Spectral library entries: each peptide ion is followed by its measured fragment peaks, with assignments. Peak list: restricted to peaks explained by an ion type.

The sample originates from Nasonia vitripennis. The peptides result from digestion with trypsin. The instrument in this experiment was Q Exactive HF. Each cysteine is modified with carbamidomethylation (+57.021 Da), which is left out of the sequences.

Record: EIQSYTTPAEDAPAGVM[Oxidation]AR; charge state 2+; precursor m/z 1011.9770
175.119:3 (y1), 198.088:6 (int QS-H2O), 215.139:9 (a2), 216.097:4 (int QS), 225.123:5 (b2-H2O), 242.149:5 (int IQ),
243.133:2 (b2), 353.181:14 (b3-H2O), 371.192:11 (b3), 393.189:6 (y3), 440.214:15 (b4-H2O), 458.223:7 (b4),
549.281:6 (y5), 593.289:2 (a5), 600.781:6 (y12++), 603.275:10 (b5-H2O), 621.290:4 (b5), 704.327:6 (b6-H2O),
717.371:23 (y7), 722.336:4 (b6), 724.404:10 (y8-CH4SO), 788.407:26 (y8), 805.368:9 (b7-H2O), 903.434:9 (y9),
1032.468:5 (y10), 1103.507:4 (y11), 1136.569:46 (y12-CH4SO), 1182.545:4 (y12-H2O), 1200.565:100 (y12), 1301.615:26 (y13),
1338.659:15 (y14-CH4SO), 1402.667:32 (y14), 1501.725:2 (y15-CH4SO), 1565.723:9 (y15), 1588.757:5 (y16-CH4SO), 1652.744:10 (y16)
Certainty: secure, 99%

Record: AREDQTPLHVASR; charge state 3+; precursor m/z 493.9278
110.071:100 (H immonium), 143.118:25 (int VA-CO), 158.092:5 (y1-NH3), 171.112:8 (int VA), 175.119:32 (y1), 237.134:11 (int HV),
245.123:5 (y2-NH3), 285.161:64 (y5++), 333.187:47 (y3), 342.158:10 (b6-H2O++), 342.653:5 (b6-NH3++), 351.163:14 (b6++),
390.229:32 (y7++), 390.682:10 (b7-H2O++), 432.256:86 (y4), 472.214:30 (b4), 487.918:13 (p-H2O+++), 524.761:24 (b9++),
569.315:93 (y5), 600.270:37 (b5), 682.401:21 (y6), 701.318:62 (b6), 779.450:47 (y7), 883.463:26 (a8),
911.456:57 (b8)
Certainty: secure, 99%